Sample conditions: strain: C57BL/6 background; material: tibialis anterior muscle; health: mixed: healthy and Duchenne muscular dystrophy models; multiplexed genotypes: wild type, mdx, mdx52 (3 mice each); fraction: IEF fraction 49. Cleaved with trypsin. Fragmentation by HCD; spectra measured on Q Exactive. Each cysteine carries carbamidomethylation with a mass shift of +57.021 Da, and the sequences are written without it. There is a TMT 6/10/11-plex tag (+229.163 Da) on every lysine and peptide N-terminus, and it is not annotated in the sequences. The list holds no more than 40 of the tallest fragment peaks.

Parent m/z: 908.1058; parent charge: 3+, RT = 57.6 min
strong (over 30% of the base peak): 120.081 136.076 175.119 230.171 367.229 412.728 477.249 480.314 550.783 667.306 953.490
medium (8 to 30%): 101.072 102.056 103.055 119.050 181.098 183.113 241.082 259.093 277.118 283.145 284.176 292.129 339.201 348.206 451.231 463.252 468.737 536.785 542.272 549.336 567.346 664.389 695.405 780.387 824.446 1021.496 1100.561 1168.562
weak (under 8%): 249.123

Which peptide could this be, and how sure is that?
HLSQEEFYQVFGM[Oxidation]TISEFER - 0.99

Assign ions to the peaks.
imm(Q) at 101.072, imm(E) at 102.056, imm(F) at 120.081, imm(Y) at 136.076, y1 at 175.119, cleaved tag at 230.171, int EE-H2O at 241.082, int EF-CO at 249.123, int EE at 259.093, int EF at 277.118, b3 2+ at 284.176, int YQ at 292.129, b4-H2O 2+ at 339.201, b4 2+ at 348.206, b1 at 367.229, b5 2+ at 412.728, y3 at 451.231, b6-NH3 2+ at 468.737, b6 2+ at 477.249, b2 at 480.314, b7-NH3 2+ at 542.272, b3-H2O at 549.336, b7 2+ at 550.783, b3 at 567.346, y5 at 667.306, b4 at 695.405, y6 at 780.387, b5 at 824.446, b6 at 953.490, y9-CH4SO at 1021.496, b7 at 1100.561, y10-CH4SO at 1168.562

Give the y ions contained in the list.
y1, y3, y5 and y6.

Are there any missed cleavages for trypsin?
No missed sites.